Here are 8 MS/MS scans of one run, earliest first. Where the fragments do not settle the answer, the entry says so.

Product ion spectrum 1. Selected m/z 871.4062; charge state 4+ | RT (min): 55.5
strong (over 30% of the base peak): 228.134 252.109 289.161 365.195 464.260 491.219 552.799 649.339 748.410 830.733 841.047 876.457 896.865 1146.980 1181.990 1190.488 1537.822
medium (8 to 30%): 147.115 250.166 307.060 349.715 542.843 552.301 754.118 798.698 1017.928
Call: NHLVANVQNLSGSNIETNQSHDYDNNISN(deam)GGR, strong
Formula: C141H220N48O56
Precursor error: +3.3 ppm
Matched intensity: 72%
Neutral mass: 3481.596 Da
Interpreted peaks:
  228.13 int(VQ)
  252.11 b2
  289.16 y3
  365.20 b3
  464.26 b4
  491.22 y5
  552.30 b10++
  552.80 b10++ M+1
  649.34 b6
  748.41 b7
  876.46 b8
  896.87 y16++
  1017.93 y18++
  1146.98 y21++
  1181.99 y22-NH3++
  1190.49 y22++

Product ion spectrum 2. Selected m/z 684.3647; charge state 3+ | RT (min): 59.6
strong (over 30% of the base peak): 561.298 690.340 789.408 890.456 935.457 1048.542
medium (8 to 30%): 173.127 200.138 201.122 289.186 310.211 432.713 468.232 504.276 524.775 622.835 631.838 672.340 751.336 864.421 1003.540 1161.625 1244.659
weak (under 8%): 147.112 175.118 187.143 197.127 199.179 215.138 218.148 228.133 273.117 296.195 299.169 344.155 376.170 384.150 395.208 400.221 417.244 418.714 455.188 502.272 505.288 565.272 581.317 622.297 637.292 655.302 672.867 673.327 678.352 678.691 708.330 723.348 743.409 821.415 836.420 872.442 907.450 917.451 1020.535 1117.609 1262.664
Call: (cam)-AVAEHGELALITVEGSQAAK, weak
Neutral mass: 2050.072 Da
Interpreted peaks:
  147.11 y1
  187.14 int(IT-CO)
  197.13 int(IT-H2O)
  200.14 a2
  201.12 y2-NH3
  215.14 int(IT)
  218.15 y2
  228.13 b2
  273.12 int(GSQ)
  289.19 y3
  299.17 b3
  344.16 int(GSQA)
  376.17 b7++
  395.21 y8++
  400.22 y4-NH3
  417.24 y4
  432.71 b8++
  468.23 b9++
  502.27 y10++
  504.28 y5
  524.78 b10++
  561.30 y6
  565.27 b5
  581.32 b11++
  622.30 b6
  622.84 b12-H2O++
  631.84 b12++
  678.35 prec-H2O+++
  678.69 prec-NH3+++
  690.34 y7
  751.34 b7
  789.41 y8
  836.42 a8
  864.42 b8
  872.44 y9-H2O
  890.46 y9
  917.45 b9-H2O
  935.46 b9
  1003.54 y10
  1048.54 b10
  1161.63 b11
  1244.66 b12-H2O
  1262.66 b12

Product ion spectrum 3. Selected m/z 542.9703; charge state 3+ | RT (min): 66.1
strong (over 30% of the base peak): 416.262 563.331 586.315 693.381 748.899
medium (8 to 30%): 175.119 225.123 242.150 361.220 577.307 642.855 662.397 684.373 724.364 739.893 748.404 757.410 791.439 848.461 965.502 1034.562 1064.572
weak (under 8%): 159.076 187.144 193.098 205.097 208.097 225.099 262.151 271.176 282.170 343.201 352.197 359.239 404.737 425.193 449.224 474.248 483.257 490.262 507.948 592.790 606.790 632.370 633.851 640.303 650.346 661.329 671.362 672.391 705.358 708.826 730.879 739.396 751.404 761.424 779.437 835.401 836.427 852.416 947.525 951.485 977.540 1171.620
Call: IQTIHSVE(cam)VFGAIR, strong
Formula: C73H119N21O21
Precursor error: +0.1 ppm
Matched intensity: 77%
Neutral mass: 1625.889 Da
Interpreted peaks:
  175.12 y1
  205.10 int(FG)
  225.10 int(HS)
  225.12 b2-NH3
  242.15 b2
  271.18 y2-NH3
  282.17 y5++
  343.20 b3
  352.20 int(TIH)
  359.24 y3
  416.26 y4
  474.25 b8-H2O++
  483.26 b8++
  563.33 y5
  577.31 y10-H2O++
  586.32 y10++
  633.85 y11-H2O++
  642.86 y11++
  662.40 y6
  684.37 y12-H2O++
  693.38 y12++
  748.40 y13-H2O++
  748.90 y13-NH3++
  757.41 y13++
  761.42 b7-H2O
  779.44 b7
  848.46 y7
  947.53 y8
  965.50 b8
  1034.56 y9
  1064.57 b9
  1171.62 y10

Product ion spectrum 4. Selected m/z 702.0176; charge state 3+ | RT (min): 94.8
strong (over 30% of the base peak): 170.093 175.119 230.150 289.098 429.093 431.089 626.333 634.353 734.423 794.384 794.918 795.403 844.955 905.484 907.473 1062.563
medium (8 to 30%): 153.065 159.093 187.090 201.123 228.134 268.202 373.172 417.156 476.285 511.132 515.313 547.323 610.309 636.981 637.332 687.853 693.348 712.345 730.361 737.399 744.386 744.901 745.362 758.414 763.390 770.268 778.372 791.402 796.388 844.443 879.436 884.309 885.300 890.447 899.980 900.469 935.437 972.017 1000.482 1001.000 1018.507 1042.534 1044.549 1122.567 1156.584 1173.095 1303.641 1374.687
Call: (carb)-NMQVTIAFNHFGEGLVQR, moderate
Neutral mass: 2103.031 Da
Interpreted peaks:
  175.12 y1
  289.10 b2
  417.16 b3
  687.85 y12++
  712.35 b6-H2O
  730.36 b6
  744.39 y13++
  758.41 y7
  794.92 y14++
  844.44 y15++
  899.98 y16-NH3++
  905.48 y8
  1042.53 y9
  1156.58 y10
  1303.64 y11
  1374.69 y12

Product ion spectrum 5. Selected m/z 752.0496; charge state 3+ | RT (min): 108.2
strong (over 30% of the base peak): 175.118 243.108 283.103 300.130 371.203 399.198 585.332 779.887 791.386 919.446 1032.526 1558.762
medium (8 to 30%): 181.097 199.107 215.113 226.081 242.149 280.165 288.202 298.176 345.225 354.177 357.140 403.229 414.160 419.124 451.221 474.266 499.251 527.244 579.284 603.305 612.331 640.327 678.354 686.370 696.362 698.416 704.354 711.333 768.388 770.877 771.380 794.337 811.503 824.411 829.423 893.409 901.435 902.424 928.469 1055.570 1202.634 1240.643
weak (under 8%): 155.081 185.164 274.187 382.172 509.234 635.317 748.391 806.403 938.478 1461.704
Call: (cam)-NAGVPTVPGSDGLLQSTEEAVR, weak
Neutral mass: 2253.127 Da
Interpreted peaks:
  155.08 int(PG)
  175.12 y1
  181.10 int(PT-H2O)
  199.11 int(PT)
  215.11 a2
  226.08 b2-NH3
  242.15 int(LQ)
  243.11 b2
  274.19 y2
  280.17 int(VPT-H2O)
  283.10 b3-NH3
  298.18 int(VPT)
  300.13 b3
  345.23 y3
  357.14 int(PGSD)
  371.20 a4
  382.17 b4-NH3
  399.20 b4
  414.16 int(PGSDG)
  451.22 y8-H2O++
  474.27 y4
  527.24 int(PGSDGL)
  579.28 b6-H2O
  603.31 y5
  678.35 b7-H2O
  696.36 b7
  704.35 y6
  770.88 y15-H2O++
  771.38 y15-NH3++
  779.89 y15++
  791.39 y7
  829.42 y16++
  901.44 y8-H2O
  902.42 y8-NH3
  919.45 y8
  928.47 y18++
  1032.53 y9
  1202.63 y11
  1461.70 y14
  1558.76 y15

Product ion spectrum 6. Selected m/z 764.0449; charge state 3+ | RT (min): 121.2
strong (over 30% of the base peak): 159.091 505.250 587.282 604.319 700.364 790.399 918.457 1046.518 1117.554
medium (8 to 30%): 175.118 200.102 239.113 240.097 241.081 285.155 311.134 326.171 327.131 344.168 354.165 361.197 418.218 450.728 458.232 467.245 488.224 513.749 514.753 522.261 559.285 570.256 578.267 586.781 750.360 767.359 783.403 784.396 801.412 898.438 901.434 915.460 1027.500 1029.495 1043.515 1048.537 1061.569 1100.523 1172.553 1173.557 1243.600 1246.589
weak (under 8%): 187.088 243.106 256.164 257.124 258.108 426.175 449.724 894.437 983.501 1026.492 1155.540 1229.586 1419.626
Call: SVRDKYEPAAEYYAATLWR picked at isotope +1, weak
Neutral mass: 2289.113 Da (M+1 peak)
Interpreted peaks:
  159.09 imm. W
  175.12 y1
  285.16 b5-NH3++
  344.17 y2-NH3
  361.20 y2
  458.23 b4
  513.75 y8-NH3++
  514.75 b9-H2O++
  522.26 y8++
  559.29 b10++
  578.27 y9-NH3++
  586.78 y9++
  587.28 y9++ M+1
  700.36 y6-NH3
  1026.49 y8-NH3
  1027.50 y8-NH3 M+1
  1029.50 b9-NH3
  1043.52 y8
  1046.52 b9
  1100.52 b10-NH3
  1117.55 b10
  1155.54 y9-NH3
  1172.55 y9
  1173.56 y9 M+1
  1229.59 b11-NH3
  1243.60 y10
  1246.59 b11

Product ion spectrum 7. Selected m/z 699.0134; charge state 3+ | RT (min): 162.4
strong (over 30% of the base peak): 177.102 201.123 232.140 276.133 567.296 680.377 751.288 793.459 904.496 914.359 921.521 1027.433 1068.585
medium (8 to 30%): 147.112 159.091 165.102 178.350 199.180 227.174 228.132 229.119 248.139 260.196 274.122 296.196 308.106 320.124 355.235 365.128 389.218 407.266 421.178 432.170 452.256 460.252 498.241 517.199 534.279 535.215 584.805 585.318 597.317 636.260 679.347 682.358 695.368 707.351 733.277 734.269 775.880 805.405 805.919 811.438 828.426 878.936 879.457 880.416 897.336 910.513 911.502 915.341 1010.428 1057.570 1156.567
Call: (cam)-FDTNTDYLFQLLC(cam)FLK, moderate; else FD(cam)TNTDYLFQLLC(cam)FLK, very weak
Too few site-determining ions to place the modification firmly.
Neutral mass: 2094.018 Da
Interpreted peaks, taking the likeliest candidate:
  147.11 y1
  177.10 a1
  199.18 int(LL-CO)
  227.17 int(LL)
  248.14 int(FQ-CO)
  260.20 y2
  274.12 int(LC(cam))
  276.13 int(FQ)
  308.11 int(C(cam)F)
  320.12 b2
  355.24 int(QLL)
  389.22 int(LFQ)
  407.27 y3
  421.18 b3
  432.17 int(DTNT)
  517.20 b4-H2O
  535.22 b4
  567.30 y4
  636.26 b5
  680.38 y5
  733.28 b6-H2O
  734.27 b6-NH3
  751.29 b6
  793.46 y6
  879.46 y14-H2O++
  897.34 b7-NH3
  904.50 y7-NH3
  914.36 b7
  921.52 y7
  1027.43 b8
  1068.59 y8

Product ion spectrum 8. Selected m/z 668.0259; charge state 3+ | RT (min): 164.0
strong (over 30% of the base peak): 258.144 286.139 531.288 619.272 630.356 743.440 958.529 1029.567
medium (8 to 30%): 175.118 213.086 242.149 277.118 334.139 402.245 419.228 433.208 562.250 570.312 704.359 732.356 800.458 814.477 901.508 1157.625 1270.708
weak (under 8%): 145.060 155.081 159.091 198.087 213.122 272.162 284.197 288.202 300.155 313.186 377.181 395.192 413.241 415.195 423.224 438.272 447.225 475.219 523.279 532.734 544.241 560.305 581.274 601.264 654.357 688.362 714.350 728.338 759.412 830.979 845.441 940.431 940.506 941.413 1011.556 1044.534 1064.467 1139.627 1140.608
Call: (cam)-DLFEGILQAGSAIVENLR, weak; else D(cam)LFEGILQAGSAIVENLR, very weak
Too few site-determining ions to place the modification firmly.
Neutral mass: 2001.056 Da
Interpreted peaks, taking the likeliest candidate:
  145.06 a1
  175.12 y1
  242.15 int(LQ)
  258.14 a2
  272.16 int(SAI)
  277.12 int(FE)
  284.20 int(GIL)
  286.14 b2
  288.20 y2
  300.16 int(EGI)
  313.19 int(LQA)
  334.14 int(FEG)
  402.25 y3
  413.24 int(EGIL)
  415.20 b3-H2O
  433.21 b3
  447.23 int(LFEG)
  531.29 y4
  544.24 b4-H2O
  562.25 b4
  570.31 y11-H2O++
  601.26 b5-H2O
  619.27 b5
  630.36 y5
  704.36 a6
  714.35 b6-H2O
  732.36 b6
  743.44 y6
  814.48 y7
  845.44 b7
  901.51 y8
  958.53 y9
  1011.56 y10-H2O
  1029.57 y10
  1044.53 b9
  1140.61 y11-NH3
  1157.63 y11
  1270.71 y12

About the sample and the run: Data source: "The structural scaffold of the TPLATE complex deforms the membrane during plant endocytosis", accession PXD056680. The sample comes from Arabidopsis thaliana. Protein cleavage by trypsin.